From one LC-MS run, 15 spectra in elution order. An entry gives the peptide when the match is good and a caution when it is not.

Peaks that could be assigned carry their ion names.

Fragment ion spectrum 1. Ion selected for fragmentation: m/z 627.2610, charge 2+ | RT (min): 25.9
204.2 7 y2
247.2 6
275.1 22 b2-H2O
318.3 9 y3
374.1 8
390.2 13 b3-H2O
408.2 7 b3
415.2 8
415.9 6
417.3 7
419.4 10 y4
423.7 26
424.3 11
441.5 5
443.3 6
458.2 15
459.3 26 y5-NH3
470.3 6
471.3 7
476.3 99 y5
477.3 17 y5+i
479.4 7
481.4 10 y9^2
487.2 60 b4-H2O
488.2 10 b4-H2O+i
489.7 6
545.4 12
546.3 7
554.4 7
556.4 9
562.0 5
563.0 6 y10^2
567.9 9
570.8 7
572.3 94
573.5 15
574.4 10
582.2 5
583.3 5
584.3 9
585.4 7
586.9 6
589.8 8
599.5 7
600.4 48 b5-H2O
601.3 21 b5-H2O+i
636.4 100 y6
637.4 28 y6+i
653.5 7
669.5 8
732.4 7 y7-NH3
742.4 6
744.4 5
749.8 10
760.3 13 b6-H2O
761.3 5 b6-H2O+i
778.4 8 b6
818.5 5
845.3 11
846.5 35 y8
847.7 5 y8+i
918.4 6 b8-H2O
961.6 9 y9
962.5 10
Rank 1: EM[Dioxidation]DPIC[Carbamidomethyl]GTNGK - 90%
Backbone bonds with an ion: 8 of 10 | Measured neutral mass: 1252.507 Da | Order not shown by the fragments: P4-I5, G10-K11

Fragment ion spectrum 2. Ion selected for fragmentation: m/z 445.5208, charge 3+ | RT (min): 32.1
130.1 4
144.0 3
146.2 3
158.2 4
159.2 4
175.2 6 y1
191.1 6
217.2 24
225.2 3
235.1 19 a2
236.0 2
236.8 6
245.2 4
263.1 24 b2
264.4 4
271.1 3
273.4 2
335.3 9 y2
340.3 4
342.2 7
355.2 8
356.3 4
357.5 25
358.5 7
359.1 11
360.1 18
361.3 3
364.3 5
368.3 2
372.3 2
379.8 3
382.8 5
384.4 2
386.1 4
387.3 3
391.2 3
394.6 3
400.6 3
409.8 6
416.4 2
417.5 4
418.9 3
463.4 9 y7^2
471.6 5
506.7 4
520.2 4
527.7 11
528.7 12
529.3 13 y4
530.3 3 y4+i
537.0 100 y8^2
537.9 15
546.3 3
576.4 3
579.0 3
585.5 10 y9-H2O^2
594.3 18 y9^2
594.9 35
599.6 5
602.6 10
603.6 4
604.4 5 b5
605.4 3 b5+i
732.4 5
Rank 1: FDFGHW[Oxidation]GHC[Carbamidomethyl]R - 50% / FDFGH[Oxidation]WGHC[Carbamidomethyl]R - 25%
Measured neutral mass: 1333.541 Da

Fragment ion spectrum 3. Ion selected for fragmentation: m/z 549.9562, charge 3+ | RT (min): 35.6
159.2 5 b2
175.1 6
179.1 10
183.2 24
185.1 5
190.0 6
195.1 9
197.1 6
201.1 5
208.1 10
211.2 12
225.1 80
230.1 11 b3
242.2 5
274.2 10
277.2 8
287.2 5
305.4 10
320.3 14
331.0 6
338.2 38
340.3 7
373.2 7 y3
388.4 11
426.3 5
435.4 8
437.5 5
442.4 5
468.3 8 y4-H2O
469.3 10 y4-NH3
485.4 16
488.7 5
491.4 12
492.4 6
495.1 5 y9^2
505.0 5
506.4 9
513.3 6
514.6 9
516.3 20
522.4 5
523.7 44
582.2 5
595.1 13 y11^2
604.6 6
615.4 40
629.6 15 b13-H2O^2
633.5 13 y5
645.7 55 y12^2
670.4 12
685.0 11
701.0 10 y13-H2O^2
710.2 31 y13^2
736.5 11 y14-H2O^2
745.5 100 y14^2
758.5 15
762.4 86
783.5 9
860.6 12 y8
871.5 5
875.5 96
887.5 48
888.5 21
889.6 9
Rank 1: SAAETVTKGGIM[Oxidation]LPEK - 30%
Measured neutral mass: 1646.847 Da

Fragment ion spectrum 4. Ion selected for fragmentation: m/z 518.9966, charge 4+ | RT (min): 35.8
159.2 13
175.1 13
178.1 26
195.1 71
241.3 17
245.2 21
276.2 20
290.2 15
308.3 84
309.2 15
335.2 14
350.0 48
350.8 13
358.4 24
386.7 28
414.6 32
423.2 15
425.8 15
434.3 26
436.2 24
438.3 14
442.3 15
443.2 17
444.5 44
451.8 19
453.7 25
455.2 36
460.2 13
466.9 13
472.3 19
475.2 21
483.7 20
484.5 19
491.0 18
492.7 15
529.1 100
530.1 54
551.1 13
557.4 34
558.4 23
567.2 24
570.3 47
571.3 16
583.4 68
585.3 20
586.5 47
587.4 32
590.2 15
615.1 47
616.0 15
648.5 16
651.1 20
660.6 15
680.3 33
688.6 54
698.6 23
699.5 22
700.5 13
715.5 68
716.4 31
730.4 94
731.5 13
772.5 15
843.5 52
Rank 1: unidentified
Measured neutral mass: 2071.957 Da

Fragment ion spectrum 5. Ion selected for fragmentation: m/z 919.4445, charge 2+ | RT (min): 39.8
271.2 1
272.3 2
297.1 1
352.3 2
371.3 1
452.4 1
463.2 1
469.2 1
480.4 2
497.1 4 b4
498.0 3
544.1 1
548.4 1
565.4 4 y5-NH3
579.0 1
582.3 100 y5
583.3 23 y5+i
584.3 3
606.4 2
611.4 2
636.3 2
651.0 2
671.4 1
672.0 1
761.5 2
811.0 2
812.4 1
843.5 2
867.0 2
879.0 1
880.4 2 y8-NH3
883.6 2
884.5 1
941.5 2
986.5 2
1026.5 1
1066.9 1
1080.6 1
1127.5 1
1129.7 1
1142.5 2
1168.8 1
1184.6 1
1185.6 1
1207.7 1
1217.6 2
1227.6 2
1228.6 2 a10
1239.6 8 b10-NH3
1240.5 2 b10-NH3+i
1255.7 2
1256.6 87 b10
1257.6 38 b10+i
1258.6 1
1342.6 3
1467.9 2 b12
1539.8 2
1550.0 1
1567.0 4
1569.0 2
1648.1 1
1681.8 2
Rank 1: RNPEPW[Dioxidation]ETVDPNVPR - 90%
Backbone bonds with an ion: 3 of 14 | Measured neutral mass: 1836.874 Da | Order not shown by the fragments: R1-E4, P5-D10, P11-N12, V13-R15

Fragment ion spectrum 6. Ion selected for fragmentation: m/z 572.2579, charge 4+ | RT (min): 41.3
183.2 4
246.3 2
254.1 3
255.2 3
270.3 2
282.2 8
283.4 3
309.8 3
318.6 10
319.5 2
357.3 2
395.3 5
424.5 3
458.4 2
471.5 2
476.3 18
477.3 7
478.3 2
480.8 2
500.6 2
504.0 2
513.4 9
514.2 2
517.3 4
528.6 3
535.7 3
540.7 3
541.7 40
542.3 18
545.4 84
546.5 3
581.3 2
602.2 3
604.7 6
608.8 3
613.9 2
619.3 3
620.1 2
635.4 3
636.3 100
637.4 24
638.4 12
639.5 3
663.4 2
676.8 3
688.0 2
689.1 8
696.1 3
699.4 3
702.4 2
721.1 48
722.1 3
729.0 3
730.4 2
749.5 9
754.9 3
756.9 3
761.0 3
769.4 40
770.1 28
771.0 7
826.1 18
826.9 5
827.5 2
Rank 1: none found
Measured neutral mass: 2285.002 Da

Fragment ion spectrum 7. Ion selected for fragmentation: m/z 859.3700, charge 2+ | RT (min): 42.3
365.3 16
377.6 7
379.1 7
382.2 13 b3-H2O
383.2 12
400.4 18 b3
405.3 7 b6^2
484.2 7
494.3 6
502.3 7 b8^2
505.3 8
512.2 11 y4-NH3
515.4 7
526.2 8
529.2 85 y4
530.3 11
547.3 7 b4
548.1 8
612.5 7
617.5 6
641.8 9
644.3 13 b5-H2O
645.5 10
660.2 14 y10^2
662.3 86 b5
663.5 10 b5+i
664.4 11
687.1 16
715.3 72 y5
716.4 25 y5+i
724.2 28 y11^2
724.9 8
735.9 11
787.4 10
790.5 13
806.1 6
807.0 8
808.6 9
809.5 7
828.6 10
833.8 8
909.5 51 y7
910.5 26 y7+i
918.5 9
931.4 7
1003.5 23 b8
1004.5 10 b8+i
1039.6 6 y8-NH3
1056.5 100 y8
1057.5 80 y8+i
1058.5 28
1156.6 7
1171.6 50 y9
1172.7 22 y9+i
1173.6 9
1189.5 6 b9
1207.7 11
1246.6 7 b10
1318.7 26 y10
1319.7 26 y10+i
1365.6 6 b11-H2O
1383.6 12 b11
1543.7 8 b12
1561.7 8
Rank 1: [Formyl]-NEKFDFGHWGHC[Carbamidomethyl]R - 85%
Backbone bonds with an ion: 10 of 12 | Measured neutral mass: 1716.725 Da | Order not shown by the fragments: N1-E2, G7-H8

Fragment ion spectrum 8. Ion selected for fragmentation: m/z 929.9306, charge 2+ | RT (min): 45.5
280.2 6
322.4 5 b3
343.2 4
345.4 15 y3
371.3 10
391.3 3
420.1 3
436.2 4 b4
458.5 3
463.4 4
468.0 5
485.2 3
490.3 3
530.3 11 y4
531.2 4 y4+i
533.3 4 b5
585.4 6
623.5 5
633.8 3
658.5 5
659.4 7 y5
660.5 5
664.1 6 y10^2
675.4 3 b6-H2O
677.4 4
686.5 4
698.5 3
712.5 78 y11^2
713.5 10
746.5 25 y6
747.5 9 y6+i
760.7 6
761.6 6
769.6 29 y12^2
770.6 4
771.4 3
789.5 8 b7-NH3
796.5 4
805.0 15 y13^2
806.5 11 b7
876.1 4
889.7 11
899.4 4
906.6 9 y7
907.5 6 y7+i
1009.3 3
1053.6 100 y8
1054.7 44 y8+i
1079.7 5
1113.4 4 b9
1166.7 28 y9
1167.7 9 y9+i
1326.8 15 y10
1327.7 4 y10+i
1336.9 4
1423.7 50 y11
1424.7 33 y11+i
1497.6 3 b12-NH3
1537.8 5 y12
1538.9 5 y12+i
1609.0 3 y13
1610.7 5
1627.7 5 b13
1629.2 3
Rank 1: SYANPC[Carbamidomethyl]IFC[Carbamidomethyl]SEK[Carbamidomethyl]LGR - 70%
Measured neutral mass: 1857.847 Da

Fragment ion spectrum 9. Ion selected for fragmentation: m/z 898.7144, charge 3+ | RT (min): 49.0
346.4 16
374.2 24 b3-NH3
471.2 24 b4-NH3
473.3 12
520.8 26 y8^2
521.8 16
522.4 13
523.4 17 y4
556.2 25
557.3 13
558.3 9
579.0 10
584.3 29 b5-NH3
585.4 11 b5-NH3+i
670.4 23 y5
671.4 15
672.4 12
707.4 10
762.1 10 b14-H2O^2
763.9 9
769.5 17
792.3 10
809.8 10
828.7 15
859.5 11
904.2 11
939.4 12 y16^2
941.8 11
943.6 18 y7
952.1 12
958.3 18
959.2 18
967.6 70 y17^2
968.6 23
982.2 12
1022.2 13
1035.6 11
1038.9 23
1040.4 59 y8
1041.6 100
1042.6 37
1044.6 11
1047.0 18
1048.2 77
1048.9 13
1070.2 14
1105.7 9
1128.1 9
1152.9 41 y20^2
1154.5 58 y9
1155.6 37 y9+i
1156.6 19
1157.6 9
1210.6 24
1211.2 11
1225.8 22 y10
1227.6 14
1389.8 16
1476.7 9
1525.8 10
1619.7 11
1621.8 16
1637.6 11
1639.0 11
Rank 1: QM[Oxidation]DPIC[Carbamidomethyl]GTN[Deamidated]GKSYANPC[Carbamidomethyl]IFC[Carbamidomethyl]SEK - 50% / QM[Oxidation]DPIC[Carbamidomethyl]GTNGKSYAN[Deamidated]PC[Carbamidomethyl]IFC[Carbamidomethyl]SEK - 15% / EM[Oxidation]DPIC[Carbamidomethyl]GTNGKSYANPC[Carbamidomethyl]IFC[Carbamidomethyl]SEK - 15%
Measured neutral mass: 2693.121 Da

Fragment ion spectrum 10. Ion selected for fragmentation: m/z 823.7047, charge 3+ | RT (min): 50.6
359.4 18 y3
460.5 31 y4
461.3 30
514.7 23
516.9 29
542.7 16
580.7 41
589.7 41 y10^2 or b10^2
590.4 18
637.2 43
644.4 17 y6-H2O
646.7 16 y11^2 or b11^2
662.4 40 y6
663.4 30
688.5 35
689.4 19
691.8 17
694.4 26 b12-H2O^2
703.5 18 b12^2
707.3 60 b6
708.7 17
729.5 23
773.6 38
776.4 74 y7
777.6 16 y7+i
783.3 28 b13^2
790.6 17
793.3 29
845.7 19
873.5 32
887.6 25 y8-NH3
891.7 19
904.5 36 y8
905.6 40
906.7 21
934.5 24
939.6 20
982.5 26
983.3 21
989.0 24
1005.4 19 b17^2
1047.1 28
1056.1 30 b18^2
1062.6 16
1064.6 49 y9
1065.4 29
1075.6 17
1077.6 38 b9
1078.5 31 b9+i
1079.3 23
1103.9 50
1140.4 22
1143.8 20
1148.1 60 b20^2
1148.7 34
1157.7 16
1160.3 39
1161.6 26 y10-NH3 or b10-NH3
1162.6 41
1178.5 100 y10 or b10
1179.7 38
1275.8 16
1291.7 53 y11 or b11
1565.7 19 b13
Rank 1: RGM[Oxidation]GAW[Dioxidation]PSWTLNC[Carbamidomethyl]QNSDTLAR - 80%
Measured neutral mass: 2468.092 Da

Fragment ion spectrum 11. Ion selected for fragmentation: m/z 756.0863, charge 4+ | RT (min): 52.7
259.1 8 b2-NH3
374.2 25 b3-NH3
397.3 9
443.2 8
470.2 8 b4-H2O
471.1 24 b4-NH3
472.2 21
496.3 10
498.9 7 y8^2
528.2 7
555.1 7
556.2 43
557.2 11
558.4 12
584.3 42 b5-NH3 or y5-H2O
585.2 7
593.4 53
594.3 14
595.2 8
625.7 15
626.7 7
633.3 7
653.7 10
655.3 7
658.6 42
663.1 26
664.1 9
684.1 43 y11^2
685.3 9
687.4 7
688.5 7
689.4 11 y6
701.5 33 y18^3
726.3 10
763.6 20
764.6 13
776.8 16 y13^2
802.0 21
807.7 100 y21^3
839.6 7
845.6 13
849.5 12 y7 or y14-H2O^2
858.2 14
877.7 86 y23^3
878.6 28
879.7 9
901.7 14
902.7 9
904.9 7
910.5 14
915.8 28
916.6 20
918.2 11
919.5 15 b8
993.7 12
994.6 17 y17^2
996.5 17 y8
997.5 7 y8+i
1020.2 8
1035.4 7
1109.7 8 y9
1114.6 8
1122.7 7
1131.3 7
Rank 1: QM[Oxidation]DPIC[Carbamidomethyl]GTNGKSYAN[Deamidated]PC[Carbamidomethyl]IFC[Carbamidomethyl]SEKGLR with an M+1 precursor - 50% / QM[Oxidation]DPIC[Carbamidomethyl]GTN[Deamidated]GKSYANPC[Carbamidomethyl]IFC[Carbamidomethyl]SEKGLR with an M+1 precursor - 35%
Protein match: Seminal plasma acrosin inhibitor A1 (P00999) | Organism: Sus scrofa | Measured neutral mass: 3020.316 Da (M+1 peak)

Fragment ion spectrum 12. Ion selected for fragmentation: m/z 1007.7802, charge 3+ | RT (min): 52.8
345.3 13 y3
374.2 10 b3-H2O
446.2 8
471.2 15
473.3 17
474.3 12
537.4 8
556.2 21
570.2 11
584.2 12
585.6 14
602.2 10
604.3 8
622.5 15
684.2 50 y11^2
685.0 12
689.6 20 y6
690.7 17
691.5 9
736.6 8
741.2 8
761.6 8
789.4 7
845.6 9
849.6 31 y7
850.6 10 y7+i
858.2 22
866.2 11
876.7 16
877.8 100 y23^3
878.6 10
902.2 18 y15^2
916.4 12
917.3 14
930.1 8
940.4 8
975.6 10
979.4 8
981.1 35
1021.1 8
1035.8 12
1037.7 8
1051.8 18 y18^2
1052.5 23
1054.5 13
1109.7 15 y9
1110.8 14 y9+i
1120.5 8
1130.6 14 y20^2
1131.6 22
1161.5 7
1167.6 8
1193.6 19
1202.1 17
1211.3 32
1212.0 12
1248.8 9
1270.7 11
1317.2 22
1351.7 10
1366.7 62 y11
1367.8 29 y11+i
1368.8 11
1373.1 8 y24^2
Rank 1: EM[Oxidation]DPIC[Carbamidomethyl]GTNGKSYAN[Deamidated]PC[Carbamidomethyl]IFC[Carbamidomethyl]SEKLGR - 45% / EM[Oxidation]DPIC[Carbamidomethyl]GTN[Deamidated]GKSYANPC[Carbamidomethyl]IFC[Carbamidomethyl]SEKLGR - 45%
Measured neutral mass: 3020.319 Da

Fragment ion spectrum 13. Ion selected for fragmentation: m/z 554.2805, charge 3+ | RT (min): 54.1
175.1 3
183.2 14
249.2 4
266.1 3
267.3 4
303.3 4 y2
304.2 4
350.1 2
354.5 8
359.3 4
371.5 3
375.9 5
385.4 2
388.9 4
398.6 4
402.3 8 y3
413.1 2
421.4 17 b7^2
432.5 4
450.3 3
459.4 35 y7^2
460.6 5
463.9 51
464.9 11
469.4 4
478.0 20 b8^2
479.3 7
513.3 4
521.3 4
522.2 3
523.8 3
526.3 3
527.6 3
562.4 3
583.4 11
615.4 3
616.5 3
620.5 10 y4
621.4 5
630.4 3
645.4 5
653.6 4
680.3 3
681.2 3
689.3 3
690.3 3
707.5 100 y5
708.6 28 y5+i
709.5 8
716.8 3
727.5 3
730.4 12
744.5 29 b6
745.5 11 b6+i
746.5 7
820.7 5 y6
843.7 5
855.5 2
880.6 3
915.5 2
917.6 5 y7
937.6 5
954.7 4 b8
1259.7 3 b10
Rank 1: VFHSLC[Carbamidomethyl]PISW[Dioxidation]VQR - 90%
Backbone bonds with an ion: 6 of 12 | Protein match: Cytochrome c oxidase subunit (COX6B2, A0A8D0ZCX2) | Organism: Sus scrofa | Measured neutral mass: 1659.820 Da | Order not shown by the fragments: V1-C6, Q12-R13

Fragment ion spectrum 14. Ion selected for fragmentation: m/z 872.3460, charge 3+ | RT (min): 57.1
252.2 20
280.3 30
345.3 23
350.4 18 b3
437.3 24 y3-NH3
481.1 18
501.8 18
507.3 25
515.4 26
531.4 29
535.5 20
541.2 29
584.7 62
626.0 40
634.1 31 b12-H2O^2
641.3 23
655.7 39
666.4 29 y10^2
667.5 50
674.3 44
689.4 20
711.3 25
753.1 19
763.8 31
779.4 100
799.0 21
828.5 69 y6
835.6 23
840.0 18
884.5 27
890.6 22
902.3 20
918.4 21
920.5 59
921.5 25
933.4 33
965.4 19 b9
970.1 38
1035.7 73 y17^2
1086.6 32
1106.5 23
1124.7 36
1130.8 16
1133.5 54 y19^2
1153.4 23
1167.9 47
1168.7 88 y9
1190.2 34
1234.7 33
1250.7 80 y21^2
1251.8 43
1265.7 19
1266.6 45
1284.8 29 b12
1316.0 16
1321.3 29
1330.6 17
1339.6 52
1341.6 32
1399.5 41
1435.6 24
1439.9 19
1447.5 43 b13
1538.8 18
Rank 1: DFSPVC[Carbamidomethyl]GSDM[Oxidation]ATYPNEC[Carbamidomethyl]TLC[Carbamidomethyl]M[Oxidation]K - 35%
Measured neutral mass: 2614.016 Da

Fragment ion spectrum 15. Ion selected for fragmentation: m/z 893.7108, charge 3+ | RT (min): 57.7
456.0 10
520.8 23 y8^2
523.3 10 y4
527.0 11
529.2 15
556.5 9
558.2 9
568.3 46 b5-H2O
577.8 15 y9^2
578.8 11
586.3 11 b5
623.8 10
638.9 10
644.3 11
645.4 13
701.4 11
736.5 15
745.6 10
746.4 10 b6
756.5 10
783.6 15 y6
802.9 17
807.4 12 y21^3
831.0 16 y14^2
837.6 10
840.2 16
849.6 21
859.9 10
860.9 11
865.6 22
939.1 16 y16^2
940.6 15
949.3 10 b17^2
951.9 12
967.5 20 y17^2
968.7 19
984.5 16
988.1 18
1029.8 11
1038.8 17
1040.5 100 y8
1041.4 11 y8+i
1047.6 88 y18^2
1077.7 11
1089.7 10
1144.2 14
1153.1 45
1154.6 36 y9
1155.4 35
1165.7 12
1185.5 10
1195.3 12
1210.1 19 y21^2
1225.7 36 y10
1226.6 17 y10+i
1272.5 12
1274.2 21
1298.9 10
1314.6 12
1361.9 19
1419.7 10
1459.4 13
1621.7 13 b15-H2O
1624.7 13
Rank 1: EMDPIC[Carbamidomethyl]GTN[Deamidated]GKSYANPC[Carbamidomethyl]IFC[Carbamidomethyl]SEK - 65% / EMDPIC[Carbamidomethyl]GTNGKSYAN[Deamidated]PC[Carbamidomethyl]IFC[Carbamidomethyl]SEK - 25%
Measured neutral mass: 2678.111 Da

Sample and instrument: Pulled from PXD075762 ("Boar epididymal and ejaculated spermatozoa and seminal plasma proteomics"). Taxon: Sus scrofa domesticus. The sample: strain: Pietrain; material: ejaculated spermatozoa; health: mature fertile; fraction: gel band 19; extract: SDS extraction, SDS-PAGE in-gel tryptic digest. Protease: trypsin. Spectra were recorded on LTQ Orbitrap Velos using CID fragmentation. Fragment tolerance: 0.5 m/z.